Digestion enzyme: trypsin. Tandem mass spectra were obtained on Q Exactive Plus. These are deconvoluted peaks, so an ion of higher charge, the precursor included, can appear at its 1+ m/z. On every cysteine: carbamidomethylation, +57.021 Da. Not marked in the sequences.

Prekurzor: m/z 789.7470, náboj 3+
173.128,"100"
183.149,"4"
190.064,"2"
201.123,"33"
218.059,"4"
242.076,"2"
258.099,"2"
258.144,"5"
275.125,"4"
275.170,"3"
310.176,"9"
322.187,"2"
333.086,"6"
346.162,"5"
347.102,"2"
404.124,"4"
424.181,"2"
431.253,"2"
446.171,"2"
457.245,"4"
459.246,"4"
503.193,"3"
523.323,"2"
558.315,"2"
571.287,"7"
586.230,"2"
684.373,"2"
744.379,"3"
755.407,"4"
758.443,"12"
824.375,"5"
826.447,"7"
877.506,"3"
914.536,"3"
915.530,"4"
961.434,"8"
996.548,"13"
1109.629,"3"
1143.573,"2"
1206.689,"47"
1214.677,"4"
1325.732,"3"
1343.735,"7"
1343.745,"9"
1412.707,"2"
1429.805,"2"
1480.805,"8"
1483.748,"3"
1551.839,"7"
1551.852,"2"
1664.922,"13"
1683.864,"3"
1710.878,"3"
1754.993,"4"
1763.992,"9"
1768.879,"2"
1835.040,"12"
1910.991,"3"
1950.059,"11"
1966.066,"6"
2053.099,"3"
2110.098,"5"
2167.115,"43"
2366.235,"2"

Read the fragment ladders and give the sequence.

The 3+ precursor ion, m/z 789.7470, has neutral mass 2366.219 Da.

y ladder from the C-terminus, baseline water + proton = 19.018:
y2 310.176: +291.158 = a gap (could be K + Y, in either order)
y3 457.245: +147.069 = F
y4 571.287: +114.042 = N
y5 684.373: +113.086 = L/I
y6 755.407: +71.034 = A
y7 826.447: +71.040 = A
y9 996.548: +170.101 = a gap (could be A + V, or G + L/I, in either order)
y10 1109.629: +113.081 = L/I
y11 1206.689: +97.060 = P
y12 1343.745: +137.056 = H
y13 1480.805: +137.060 = H
y14 1551.839: +71.034 = A
y15 1664.922: +113.083 = L/I
y16 1763.992: +99.070 = V
y17 1835.040: +71.048 = A
y18 1950.059: +115.019 = D
y19 2110.098: +160.039 = C(+57.02)
y20 2167.115: +57.017 = G
Step from the final y ion to the whole peptide (MH+): 200.11 = a gap (could be L/I + S, or T + V, in either order)

The b ions, taken from the N-terminus, build up from a proton (1.007):
b2 201.123: +200.116 = a gap (could be L/I + S, or T + V, in either order)
b3 258.144: +57.021 = G
b 1683.864: +1425.720 = a gap, not read here
b 1910.991: +227.127 = a gap (could be A + R, or L/I + N, or Q + V, in either order)
What remains between the final b ion and the whole peptide (MH+, less water)? 438.22 = a gap, not read here

Sequence with mass gaps: (200.116 Da)GCDAVLAHHPL(170.101 Da)AALNF(291.158 Da). Each L may be isoleucine.

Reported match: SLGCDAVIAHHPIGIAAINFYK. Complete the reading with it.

The gap of 200.116 is SL, calculated 200.116.
The gap of 170.101 is GI, calculated 170.106.
The gap of 291.158 is YK, calculated 291.158.
The whole peptide comes to 2366.221 Da, against 2366.219 measured.

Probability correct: 99%
Fragment matches:
- 173.128: a2
- 190.064: internal GC-CO
- 201.123: b2
- 218.059: internal GC
- 258.144: b3
- 275.125: internal HH
- 310.176: y2
- 322.187: internal IAH
- 333.086: internal GCD
- 346.162: internal AHH
- 347.102: internal CDA
- 404.124: internal GCDA
- 446.171: internal LGCD
- 457.245: y3
- 459.246: internal IAHH
- 523.323: internal PIGIAA
- 571.287: y4
- 586.230: b6-H2O
- 684.373: y5
- 755.407: y6
- 826.447: y7
- 996.548: y9
- 1109.629: y10
- 1206.689: y11
- 1343.745: y12
- 1480.805: y13
- 1551.839: y14
- 1664.922: y15
- 1683.864: b17
- 1763.992: y16
- 1835.040: y17
- 1910.991: b19
- 1950.059: y18
- 2110.098: y19
- 2167.115: y20